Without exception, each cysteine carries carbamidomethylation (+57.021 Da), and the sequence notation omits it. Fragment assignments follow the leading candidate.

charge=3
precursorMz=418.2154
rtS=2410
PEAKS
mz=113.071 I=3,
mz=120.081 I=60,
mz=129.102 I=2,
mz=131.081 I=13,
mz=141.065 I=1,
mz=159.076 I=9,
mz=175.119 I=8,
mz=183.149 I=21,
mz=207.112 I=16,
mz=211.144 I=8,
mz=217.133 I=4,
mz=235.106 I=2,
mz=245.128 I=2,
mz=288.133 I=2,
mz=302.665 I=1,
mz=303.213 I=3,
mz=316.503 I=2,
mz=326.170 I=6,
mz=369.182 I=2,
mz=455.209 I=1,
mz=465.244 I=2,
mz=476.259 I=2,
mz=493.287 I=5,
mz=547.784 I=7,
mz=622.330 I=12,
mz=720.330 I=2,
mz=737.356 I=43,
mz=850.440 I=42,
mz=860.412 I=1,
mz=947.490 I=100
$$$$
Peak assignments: 175.119 is y1 +R, 303.213 is y2 +K, 493.287 is y3 +W[Trp->Kynurenin], 622.330 is y4 +E, 737.356 is y5 +D, 369.182 is y5²⁺, 850.440 is y6 +L, 947.490 is y7 +P, 316.503 is y7³⁺, 547.784 is y8²⁺ +F, 159.076 is b2 +AS, 476.259 is y3-NH3, 302.665 is y4-H2O²⁺, 720.330 is y5-NH3, 465.244 is y7-H2O²⁺, 141.065 is b2-H2O, 288.133 is b3-H2O, 131.081 is a2, 183.149 is internal PL-CO, 207.112 is internal SF-CO, 211.144 is internal PL, 217.133 is internal FP-CO, 235.106 is internal SF, 245.128 is internal FP, 326.170 is internal PLD, 455.209 is internal PLDE, 120.081 is imm(F)
Peptide call: ASFPLDEW[Trp->Kynurenin]KR
How sure: very likely
Not ruled out: none in contention
Monoisotopic mass: 1251.6248 Da
Precursor mass error: -0.3 ppm
Protein's organism: Sordaria macrospora
Observed mass: 1251.624 Da
Order not shown by the fragments: A1-S2

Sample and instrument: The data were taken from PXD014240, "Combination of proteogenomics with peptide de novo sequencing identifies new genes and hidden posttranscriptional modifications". The specimen is from Sordaria macrospora. Peptides were generated by digestion with trypsin.